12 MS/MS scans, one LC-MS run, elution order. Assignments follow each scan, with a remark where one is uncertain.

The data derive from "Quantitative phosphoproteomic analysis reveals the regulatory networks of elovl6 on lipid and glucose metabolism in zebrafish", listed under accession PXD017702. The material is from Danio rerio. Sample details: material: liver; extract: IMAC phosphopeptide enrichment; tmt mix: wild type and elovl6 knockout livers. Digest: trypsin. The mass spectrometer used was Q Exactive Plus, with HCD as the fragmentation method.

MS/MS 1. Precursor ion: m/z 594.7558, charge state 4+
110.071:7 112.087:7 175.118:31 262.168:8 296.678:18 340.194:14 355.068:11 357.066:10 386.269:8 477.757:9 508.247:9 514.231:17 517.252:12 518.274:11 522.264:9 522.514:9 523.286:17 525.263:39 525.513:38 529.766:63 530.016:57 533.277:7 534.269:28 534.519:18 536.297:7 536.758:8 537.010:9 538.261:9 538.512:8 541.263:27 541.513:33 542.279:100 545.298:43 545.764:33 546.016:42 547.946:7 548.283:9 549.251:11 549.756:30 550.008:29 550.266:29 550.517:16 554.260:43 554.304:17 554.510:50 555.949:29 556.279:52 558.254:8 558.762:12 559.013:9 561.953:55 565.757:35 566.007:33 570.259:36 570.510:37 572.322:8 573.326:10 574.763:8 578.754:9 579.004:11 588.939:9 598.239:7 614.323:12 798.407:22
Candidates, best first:
1. [+229.1629]-RHS[+79.9663]SSS[+79.9663]M[+15.9949]DERPSPSPSAR (uncertain, 40%)
2. [+229.1629]-RHS[+79.9663]SS[+79.9663]SM[+15.9949]DERPSPSPSAR (outside chance, 35%)
3. [+229.1629]-RHS[+79.9663]S[+79.9663]SSM[+15.9949]DERPSPSPSAR (outside chance, 10%)
4. [+229.1629]-RHSS[+79.9663]S[+79.9663]SM[+15.9949]DERPSPSPSAR (outside chance, 5%)
These differ only in where the modification sits.
Peak annotations for the first candidate: immonium H 110.07, immonium R-NH3 112.09, y1 175.12, b2 2+ 262.17, b3-H3PO4 2+ 296.68, b4-H3PO4 2+ 340.19, b1 386.27, y9 2+ 477.76, y10-H2O 2+ 533.28, y10 2+ 542.28, p-H3PO4 4+ 570.26, p-H3PO4 4+ M+1 570.51, p-CH4SO 4+ 578.75, p-CH4SO 4+ M+1 579.00, b8-H3PO4 2+ 598.24, y6 614.32, y8 798.41

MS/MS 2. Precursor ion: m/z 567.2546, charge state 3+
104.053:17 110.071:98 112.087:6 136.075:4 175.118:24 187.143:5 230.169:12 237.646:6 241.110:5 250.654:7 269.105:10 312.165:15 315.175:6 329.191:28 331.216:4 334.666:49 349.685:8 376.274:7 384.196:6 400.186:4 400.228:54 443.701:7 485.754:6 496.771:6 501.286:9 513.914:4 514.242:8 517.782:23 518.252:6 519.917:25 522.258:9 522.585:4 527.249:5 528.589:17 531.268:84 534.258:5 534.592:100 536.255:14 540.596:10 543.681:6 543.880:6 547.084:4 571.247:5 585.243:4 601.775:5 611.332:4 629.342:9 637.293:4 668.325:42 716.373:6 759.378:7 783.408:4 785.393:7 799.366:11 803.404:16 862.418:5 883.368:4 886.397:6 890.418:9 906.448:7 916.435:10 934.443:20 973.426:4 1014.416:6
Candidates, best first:
1. [+229.1629]-TTS[+79.9663]QSSMHMAPGR (uncertain, 45%)
2. [+229.1629]-TT[+79.9663]SQSSMHMAPGR (uncertain, 40%)
3. [+229.1629]-T[+79.9663]TSQSSMHMAPGR (outside chance, 10%)
These differ only in where the modification sits.
Peak annotations for the first candidate: immonium M 104.05, immonium H 110.07, immonium R-NH3 112.09, y1 175.12, intact tag 230.17, int(MH-CO) 241.11, int(MH) 269.11, y3-NH3 312.17, y3 329.19, b1 331.22, y6 2+ 334.67, y7 2+ 400.19, y4 400.23, y8 2+ 443.70, b3-H3PO4 501.29, y5-NH3 514.24, y5 531.27, p-H3PO4 3+ 534.59, b8-H3PO4 2+ 536.26, b8 2+ 585.24, b9-H3PO4 2+ 601.78, b4-H3PO4 629.34, b10-H3PO4 2+ 637.29, y6 668.33, b5-H3PO4 716.37, y7 799.37, b6-H3PO4 803.40, b6-H2O 883.37, y8 886.40, b7-H3PO4 934.44, y9 973.43, b7-H2O 1014.42

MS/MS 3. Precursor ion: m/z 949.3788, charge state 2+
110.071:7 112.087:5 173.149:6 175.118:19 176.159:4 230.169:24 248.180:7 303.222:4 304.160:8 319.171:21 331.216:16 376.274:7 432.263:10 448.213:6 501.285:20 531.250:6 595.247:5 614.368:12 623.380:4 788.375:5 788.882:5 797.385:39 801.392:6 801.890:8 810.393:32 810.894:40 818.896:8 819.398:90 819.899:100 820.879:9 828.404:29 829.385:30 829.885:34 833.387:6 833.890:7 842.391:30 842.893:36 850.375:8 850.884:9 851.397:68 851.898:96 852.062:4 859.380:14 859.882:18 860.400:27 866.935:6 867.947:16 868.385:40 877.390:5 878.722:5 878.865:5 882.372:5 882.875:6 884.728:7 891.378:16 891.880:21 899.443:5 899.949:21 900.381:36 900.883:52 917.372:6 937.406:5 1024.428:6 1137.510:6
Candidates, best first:
1. [+229.1629]-TTS[+79.9663]LSS[+79.9663]SYSM[+15.9949]EGSR (outside chance, 30%)
2. [+229.1629]-TTS[+79.9663]LS[+79.9663]SSYSM[+15.9949]EGSR (outside chance, 25%)
3. [+229.1629]-TTS[+79.9663]LSSS[+79.9663]YSM[+15.9949]EGSR (outside chance, 10%)
4. [+229.1629]-TTS[+79.9663]LSSSYS[+79.9663]M[+15.9949]EGSR (outside chance, 10%)
These differ only in where the modification sits.
Peak annotations for the first candidate: immonium R-NH3 112.09, y1 175.12, intact tag 230.17, a1 303.22, y3 319.17, b1 331.22, b2 432.26, y4 448.21, b3-H3PO4 501.29, y5-CH4SO 531.25, y5 595.25, b4-H3PO4 614.37, p-H3PO4 2+ 900.38, p-H3PO4 2+ M+1 900.88, p-CH4SO 2+ 917.37

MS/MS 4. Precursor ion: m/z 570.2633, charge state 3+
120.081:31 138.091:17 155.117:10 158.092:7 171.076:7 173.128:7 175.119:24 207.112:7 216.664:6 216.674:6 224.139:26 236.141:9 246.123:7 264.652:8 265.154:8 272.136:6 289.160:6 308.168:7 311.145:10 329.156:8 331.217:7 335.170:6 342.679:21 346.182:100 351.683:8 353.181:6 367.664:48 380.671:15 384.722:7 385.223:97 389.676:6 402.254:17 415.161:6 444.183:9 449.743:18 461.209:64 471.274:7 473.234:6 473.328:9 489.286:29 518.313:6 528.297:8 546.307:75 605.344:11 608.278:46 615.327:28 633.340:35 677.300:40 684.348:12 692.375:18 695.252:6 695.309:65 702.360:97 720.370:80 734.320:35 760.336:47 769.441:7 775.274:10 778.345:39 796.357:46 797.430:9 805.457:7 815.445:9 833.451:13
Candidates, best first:
1. [+229.1629]-TASGSSITS[+79.9663]FDGNR (probable, 90%)
2. [+229.1629]-TASGSSIT[+79.9663]SFDGNR (outside chance, 10%)
These differ only in where the modification sits.
Modifications: a TMT 6/10/11-plex tag on the N-terminus and phosphorylation on S9; Formula: C64[13C]4H111N19[15N]O29P; Calculated monoisotopic mass: 1707.7668 Da; Residues the ladder does not order: none
Peak annotations for the first candidate: immonium F 120.08, y1-NH3 158.09, y1 175.12, y2-NH3 272.14, y2 289.16, y3-NH3 329.16, b1 331.22, y3 346.18, y7-H3PO4 2+ 389.68, b2 402.25, y4-NH3 444.18, y4 461.21, b3-H2O 471.27, b3 489.29, a4 518.31, b4-H2O 528.30, b4 546.31, a5 605.34, y5 608.28, b5-H2O 615.33, b5 633.34, y6-H3PO4 677.30, a6 692.38, b6-H2O 702.36, b6 720.37, y6 775.27, y7-H3PO4 778.35, a7 805.46, b7-H2O 815.45, b7 833.45

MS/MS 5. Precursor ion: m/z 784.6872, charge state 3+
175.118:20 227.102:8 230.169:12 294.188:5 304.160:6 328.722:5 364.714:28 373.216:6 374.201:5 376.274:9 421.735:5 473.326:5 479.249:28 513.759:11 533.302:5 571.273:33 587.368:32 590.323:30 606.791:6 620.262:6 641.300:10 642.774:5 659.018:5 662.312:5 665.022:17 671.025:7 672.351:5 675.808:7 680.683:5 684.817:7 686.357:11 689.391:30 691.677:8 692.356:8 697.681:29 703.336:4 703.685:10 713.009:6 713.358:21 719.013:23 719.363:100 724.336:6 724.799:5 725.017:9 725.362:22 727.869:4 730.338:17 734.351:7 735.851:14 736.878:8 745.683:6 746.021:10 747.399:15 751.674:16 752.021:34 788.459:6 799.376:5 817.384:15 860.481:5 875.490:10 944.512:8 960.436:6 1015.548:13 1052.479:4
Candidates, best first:
1. [+229.1629]-RLNDNDS[+79.9663]DAS[+79.9663]SVVGGTVTR (probable, 90%)
2. [+229.1629]-RLNDNDS[+79.9663]DASS[+79.9663]VVGGTVTR (outside chance, 10%)
These differ only in where the modification sits.
Modifications: a TMT 6/10/11-plex tag on the N-terminus, phosphorylation on S7 and phosphorylation on S10; Formula: C85[13C]4H153N28[15N]O41P2; Calculated monoisotopic mass: 2351.0359 Da; Residues the ladder does not order: R1-D4, S7-D8, A9-S10, G15-T18
Peak annotations for the first candidate: y1 175.12, intact tag 230.17, b4 2+ 364.71, b5 2+ 421.74, b6 2+ 479.25, b7-H3PO4 2+ 513.76, y5 533.30, b8-H3PO4 2+ 571.27, y6 590.32, b9-H3PO4 2+ 606.79, b8 2+ 620.26, y7 689.39, p-H3PO4 3+ 752.02, y8 788.46, y9 875.49, y10-H3PO4 944.51, y11-H3PO4 1015.55

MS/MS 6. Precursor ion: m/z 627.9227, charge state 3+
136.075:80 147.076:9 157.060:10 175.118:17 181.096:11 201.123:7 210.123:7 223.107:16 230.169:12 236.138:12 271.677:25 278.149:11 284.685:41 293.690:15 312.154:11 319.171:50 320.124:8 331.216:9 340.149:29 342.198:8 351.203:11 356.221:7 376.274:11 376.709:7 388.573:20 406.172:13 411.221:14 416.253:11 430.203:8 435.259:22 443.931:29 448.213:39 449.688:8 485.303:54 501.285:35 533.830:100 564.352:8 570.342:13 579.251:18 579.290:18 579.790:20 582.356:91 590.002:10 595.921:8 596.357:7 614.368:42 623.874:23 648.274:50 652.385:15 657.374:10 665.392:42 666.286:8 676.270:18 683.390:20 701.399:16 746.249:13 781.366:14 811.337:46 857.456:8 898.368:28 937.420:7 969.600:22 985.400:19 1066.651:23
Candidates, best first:
1. [+229.1629]-TTS[+79.9663]LSSSYS[+79.9663]MEGSR (favoured, 70%)
2. [+229.1629]-TT[+79.9663]SLSSSYS[+79.9663]MEGSR (outside chance, 25%)
These differ only in where the modification sits.
Peak annotations for the first candidate: immonium Y 136.08, y1 175.12, intact tag 230.17, y3 319.17, b1 331.22, y7-H3PO4 2+ 406.17, y4-H2O 430.20, y4 448.21, y8-H3PO4 2+ 449.69, b3-H3PO4 501.29, y5 579.25, b4-H3PO4 614.37, y6-H3PO4 648.27, b5-H3PO4 701.40, y6 746.25, b5-H2O 781.37, y7-H3PO4 811.34, y8-H3PO4 898.37, y9-H3PO4 985.40

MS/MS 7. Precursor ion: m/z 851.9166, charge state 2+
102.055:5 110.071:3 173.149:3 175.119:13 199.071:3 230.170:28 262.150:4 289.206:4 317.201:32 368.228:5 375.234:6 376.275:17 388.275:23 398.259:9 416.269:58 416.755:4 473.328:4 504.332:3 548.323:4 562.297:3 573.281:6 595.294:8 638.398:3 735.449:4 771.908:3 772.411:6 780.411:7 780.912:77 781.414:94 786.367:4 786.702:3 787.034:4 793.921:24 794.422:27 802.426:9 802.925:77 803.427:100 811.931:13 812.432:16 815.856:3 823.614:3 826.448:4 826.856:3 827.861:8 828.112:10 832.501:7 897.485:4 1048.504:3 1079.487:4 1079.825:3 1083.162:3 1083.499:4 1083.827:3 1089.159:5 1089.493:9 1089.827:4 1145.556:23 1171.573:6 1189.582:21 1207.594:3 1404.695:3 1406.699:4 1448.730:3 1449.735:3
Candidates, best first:
1. [+229.1629]-SVPPSEAYTS[+79.9663]LSR (favoured, 70%)
2. [+229.1629]-SVPPSEAYT[+79.9663]SLSR (outside chance, 25%)
These differ only in where the modification sits.
Peak annotations for the first candidate: immonium E 102.06, y1 175.12, intact tag 230.17, y2 262.15, a1 289.21, b1 317.20, y3 375.23, a2 388.28, b2-H2O 398.26, b2 416.27, y11-H3PO4 2+ 595.29, p-H3PO4 2+ 802.93, p-H3PO4 2+ M+1 803.43, b6 826.45, b7 897.49, y11-H3PO4 1189.58

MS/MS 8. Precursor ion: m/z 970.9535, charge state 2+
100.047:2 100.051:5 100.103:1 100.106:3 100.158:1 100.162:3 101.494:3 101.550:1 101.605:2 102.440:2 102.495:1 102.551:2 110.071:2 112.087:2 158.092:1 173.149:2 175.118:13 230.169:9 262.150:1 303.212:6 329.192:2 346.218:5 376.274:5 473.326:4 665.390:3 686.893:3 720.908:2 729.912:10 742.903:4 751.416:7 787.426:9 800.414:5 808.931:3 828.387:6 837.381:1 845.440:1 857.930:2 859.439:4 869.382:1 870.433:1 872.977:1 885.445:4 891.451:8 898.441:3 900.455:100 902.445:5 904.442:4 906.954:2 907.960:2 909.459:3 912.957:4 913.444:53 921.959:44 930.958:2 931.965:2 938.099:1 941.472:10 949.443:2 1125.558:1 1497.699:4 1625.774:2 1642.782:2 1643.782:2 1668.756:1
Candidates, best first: none found

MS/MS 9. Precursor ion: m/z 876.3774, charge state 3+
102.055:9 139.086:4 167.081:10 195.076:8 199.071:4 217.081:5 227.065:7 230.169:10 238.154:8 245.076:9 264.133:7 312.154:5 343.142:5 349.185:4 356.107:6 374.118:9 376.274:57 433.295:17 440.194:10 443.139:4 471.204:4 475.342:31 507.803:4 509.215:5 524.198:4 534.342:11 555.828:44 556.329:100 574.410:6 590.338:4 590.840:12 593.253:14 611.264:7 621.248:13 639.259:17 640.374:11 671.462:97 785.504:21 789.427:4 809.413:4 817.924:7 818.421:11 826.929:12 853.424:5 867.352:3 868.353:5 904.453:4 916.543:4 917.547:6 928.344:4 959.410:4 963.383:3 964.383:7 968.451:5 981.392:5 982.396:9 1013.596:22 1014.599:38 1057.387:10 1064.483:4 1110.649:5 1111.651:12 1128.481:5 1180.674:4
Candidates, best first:
1. [+229.1629]-EGSS[+79.9663]EEELDTLC[+57.0215]DGDM[+15.9949]TGK[+229.1629] (uncertain, 60%)
2. [+229.1629]-EGS[+79.9663]SEEELDTLC[+57.0215]DGDM[+15.9949]TGK[+229.1629] (outside chance, 25%)
These differ only in where the modification sits.
Peak annotations for the first candidate: immonium E 102.06, intact tag 230.17, y1 376.27, y2 433.30, y3 534.34, y6-CH4SO 789.43, y6 853.42, y7-CH4SO 904.45, b6 928.34, b7-H3PO4 959.41, y7 968.45, b7 1057.39, y8-CH4SO 1064.48, y8 1128.48

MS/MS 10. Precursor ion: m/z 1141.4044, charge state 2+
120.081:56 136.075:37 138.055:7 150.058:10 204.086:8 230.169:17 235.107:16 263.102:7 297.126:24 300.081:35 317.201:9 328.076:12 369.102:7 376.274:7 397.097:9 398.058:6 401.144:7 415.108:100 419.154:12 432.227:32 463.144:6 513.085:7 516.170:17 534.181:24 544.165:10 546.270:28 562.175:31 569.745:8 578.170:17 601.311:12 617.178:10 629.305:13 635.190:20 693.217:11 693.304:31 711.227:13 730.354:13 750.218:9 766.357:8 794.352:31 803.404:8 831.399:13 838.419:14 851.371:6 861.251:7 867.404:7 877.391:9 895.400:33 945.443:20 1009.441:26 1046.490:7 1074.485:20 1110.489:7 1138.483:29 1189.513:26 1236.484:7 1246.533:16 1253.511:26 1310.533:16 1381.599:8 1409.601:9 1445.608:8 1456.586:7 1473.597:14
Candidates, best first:
1. [+229.1629]-SDNM[+15.9949]TTNEDGYDS[+79.9663]DDFM (secure, 98%)
Modifications: a TMT 6/10/11-plex tag on the N-terminus, oxidation on M4 and phosphorylation on S13; Formula: C85[13C]4H130N20[15N]O43PS2; Calculated monoisotopic mass: 2280.7915 Da; Residues the ladder does not order: D12-D15
Peak annotations: immonium F 120.08, immonium Y 136.08, y1 150.06, intact tag 230.17, int(DF-CO) 235.11, int(DF) 263.10, y2 297.13, b1 317.20, int(DS[+79.9663]D) 398.06, b2 432.23, int(DS[+79.9663]DD) 513.09, b3 546.27, b4-CH4SO 629.31, b4 693.30, y6-H3PO4 711.23, b5-CH4SO 730.35, a5 766.36, b5 794.35, b6-CH4SO 831.40, a6 867.40, b6-H2O 877.39, b6 895.40, b7-CH4SO 945.44, b7 1009.44, b8-CH4SO 1074.49, a8 1110.49, b8 1138.48, b9-CH4SO 1189.51, b9-NH3 1236.48, b10-CH4SO 1246.53, b9 1253.51, b10 1310.53, b11-CH4SO 1409.60, a11 1445.61, b11 1473.60

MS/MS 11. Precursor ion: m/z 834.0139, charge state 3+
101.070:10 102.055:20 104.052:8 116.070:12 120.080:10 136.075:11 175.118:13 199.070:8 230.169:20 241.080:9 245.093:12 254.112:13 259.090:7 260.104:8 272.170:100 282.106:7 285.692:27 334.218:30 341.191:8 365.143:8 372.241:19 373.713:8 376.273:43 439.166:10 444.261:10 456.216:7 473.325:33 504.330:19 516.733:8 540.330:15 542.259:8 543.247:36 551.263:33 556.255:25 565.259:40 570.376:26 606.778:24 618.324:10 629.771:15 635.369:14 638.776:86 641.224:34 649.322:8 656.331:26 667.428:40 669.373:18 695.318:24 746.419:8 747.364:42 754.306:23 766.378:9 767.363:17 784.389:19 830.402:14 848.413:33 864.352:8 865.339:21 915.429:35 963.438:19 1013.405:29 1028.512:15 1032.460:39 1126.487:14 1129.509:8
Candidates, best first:
1. [+229.1629]-VDSSETDS[+79.9663]PM[+15.9949]LMQISDS[+79.9663]PR (secure, 99%)
Modifications: a TMT 6/10/11-plex tag on the N-terminus, phosphorylation on S8, oxidation on M10 and phosphorylation on S17; Formula: C92[13C]4H161N24[15N]O44P2S2; Calculated monoisotopic mass: 2499.0150 Da; Residues the ladder does not order: V1-D2, S8-M10, M12-Q13, S15-D16
Peak annotations: immonium Q 101.07, immonium E 102.06, immonium M 104.05, y1 175.12, intact tag 230.17, int(PM[+15.9949]) 245.09, int(MQ) 260.10, y2 272.17, y3-H3PO4 341.19, y3 439.17, b2 444.26, y4-H3PO4 456.22, y5-H3PO4 543.25, b4 618.32, y5 641.22, y6-H3PO4 656.33, b5 747.36, y6 754.31, y7-H3PO4 784.39, b6-H2O 830.40, b6 848.41, y7-H2O 864.35, y7-NH3 865.34, y8-H3PO4 915.43, b7 963.44, y8 1013.41, y9-H3PO4 1028.51, b8-H3PO4 1032.46, y9 1126.49, b9-H3PO4 1129.51

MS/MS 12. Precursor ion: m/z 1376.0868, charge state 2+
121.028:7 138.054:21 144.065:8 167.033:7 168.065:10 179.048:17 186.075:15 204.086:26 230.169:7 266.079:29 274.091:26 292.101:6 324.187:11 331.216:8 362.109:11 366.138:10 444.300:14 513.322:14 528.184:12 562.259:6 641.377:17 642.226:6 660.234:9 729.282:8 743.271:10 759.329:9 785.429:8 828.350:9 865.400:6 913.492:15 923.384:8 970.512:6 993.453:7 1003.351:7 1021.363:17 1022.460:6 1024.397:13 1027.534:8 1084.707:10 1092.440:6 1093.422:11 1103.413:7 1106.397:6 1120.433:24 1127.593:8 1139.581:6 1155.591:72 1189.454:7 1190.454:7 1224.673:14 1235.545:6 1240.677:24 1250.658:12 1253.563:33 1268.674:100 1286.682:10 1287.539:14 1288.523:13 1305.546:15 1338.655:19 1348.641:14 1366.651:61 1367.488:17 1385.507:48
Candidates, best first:
1. [+229.1629]-TLS[+79.9663]QGSQGGQLPPS[+79.9663]PSNTMEVSC[+57.0215] (probable, 95%)
Modifications: a TMT 6/10/11-plex tag on the N-terminus, phosphorylation on S3, phosphorylation on S14 and carbamidomethylation on C23; Formula: C103[13C]4H178N29[15N]O46P2S2; Calculated monoisotopic mass: 2750.1533 Da; Residues the ladder does not order: S3-Q10, P12-S14, P15-V21
Peak annotations: y1 179.05, intact tag 230.17, y2 266.08, b1 331.22, int(PPS[+79.9663]) 362.11, b2 444.30, b3-H3PO4 513.32, b4-H3PO4 641.38, int(PPS[+79.9663]PSN) 660.23, b6-H3PO4 785.43, b6-H2O 865.40, b7-H3PO4 913.49, b8-H3PO4 970.51, b7-H2O 993.45, y9 1024.40, b9-H3PO4 1027.53, y10-H3PO4 1093.42, b10-H3PO4 1155.59, b10 1253.56, b11-H3PO4 1268.67, y12-H3PO4 1287.54, a11 1338.66, b11-H2O 1348.64, b11 1366.65, y12-H2O 1367.49, y12 1385.51